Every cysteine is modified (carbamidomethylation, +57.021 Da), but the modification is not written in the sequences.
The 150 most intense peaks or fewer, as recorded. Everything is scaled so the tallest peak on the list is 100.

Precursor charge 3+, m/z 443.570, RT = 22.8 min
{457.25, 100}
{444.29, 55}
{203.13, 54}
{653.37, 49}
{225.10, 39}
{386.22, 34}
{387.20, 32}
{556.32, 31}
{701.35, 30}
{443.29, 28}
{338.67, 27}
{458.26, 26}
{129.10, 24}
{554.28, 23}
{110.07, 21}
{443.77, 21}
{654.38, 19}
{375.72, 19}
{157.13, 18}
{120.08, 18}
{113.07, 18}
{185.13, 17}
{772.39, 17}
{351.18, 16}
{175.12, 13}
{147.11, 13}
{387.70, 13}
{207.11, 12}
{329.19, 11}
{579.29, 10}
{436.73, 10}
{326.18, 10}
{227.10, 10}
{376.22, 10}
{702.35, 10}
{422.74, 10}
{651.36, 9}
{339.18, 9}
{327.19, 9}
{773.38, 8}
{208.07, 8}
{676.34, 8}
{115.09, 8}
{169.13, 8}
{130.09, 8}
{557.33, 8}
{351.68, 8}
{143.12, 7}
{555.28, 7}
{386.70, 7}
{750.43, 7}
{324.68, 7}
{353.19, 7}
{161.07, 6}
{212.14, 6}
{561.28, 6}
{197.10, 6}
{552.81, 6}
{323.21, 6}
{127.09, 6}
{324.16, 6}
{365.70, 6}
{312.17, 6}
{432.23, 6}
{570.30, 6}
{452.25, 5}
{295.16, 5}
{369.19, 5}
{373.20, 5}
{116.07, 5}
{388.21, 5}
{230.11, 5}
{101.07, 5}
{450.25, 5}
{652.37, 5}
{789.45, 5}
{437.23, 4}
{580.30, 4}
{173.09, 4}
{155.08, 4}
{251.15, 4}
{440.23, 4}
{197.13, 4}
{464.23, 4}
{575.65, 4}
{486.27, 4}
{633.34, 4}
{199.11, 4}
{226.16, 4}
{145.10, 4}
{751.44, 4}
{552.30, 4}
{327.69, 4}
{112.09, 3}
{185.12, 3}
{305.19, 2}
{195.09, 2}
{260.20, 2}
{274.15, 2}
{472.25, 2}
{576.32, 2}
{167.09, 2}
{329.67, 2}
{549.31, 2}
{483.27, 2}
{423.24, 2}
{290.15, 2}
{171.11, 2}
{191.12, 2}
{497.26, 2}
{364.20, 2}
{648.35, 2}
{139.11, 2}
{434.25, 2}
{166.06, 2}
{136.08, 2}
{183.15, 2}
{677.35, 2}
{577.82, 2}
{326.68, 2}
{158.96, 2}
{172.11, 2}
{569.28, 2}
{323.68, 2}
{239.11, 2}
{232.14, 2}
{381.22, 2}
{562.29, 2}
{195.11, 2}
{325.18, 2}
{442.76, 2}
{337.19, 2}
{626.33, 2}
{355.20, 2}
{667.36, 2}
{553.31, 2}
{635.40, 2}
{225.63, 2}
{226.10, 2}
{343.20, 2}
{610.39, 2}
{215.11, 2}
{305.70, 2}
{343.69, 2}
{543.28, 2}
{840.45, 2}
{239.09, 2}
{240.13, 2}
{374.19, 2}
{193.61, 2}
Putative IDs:
#1 SHKPEPPVAGPGR | very likely, 90%
Modified residues: none
Protein match: WD repeat-containing protein 70 (WDR70, Q9NW82)
Location: 561-573
Observed mass: 1327.688 Da
Residues whose order the peaks leave open: S1-H2
Interpreted peaks:
- y1+, 175.12
- y2+, 232.14
- y3+, 329.19
- y4+, 386.22
- y4++, 193.61
- y5+, 457.25
- y6+, 556.32
- y7+, 653.37
- y7++, 327.19
- y8+, 750.43
- y8++, 375.72
- y11++, 552.81
- b2+, 225.10
- b3+, 353.19
- b4+, 450.25
- b4++, 225.63
- b5+, 579.29
- b5++, 290.15
- b6+, 676.34
- b6++, 338.67
- b7++, 387.20
- b8++, 436.73
- b9++, 472.25
- y2-NH3+, 215.11
- y3-NH3+, 312.17
- y4-NH3+, 369.19
- b4-H2O+, 432.23
- b5-H2O+, 561.28
- b6-H2O++, 329.67
- b12-NH3++, 569.28
- a2+, 197.10
- a6+, 648.35
- int GP-CO, 127.09
- int VA-CO, 143.12
- int GP, 155.08
- int PV-CO, 169.13
- int VA, 171.11
- int PP, 195.11
- int PV, 197.13
- int PE-CO, 199.11
- int KP, 226.16
- int PE, 227.10
- int PEP, 324.16
- int KPE-H2O, 337.19
- int KPE, 355.20
- int KPEP, 452.25
- immonium H, 110.07
- immonium R-NH3, 112.09
- b2+ iso1, 226.10
- y7++ iso1, 327.69
- b6++ iso1, 339.18
- y8++ iso1, 376.22
- b7++ iso1, 387.70
- b8++ iso1, 437.23
- y5+ iso1, 458.26
- y11++ iso1, 553.31
- y6+ iso1, 557.33
- b5-H2O+ iso1, 562.29
- b5+ iso1, 580.30
- y7+ iso1, 654.38
- b6+ iso1, 677.35
- y8+ iso1, 751.44

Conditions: Source organism: Homo sapiens. Sample conditions: material: cell line. Protease used: trypsin. Fragmentation used: HCD.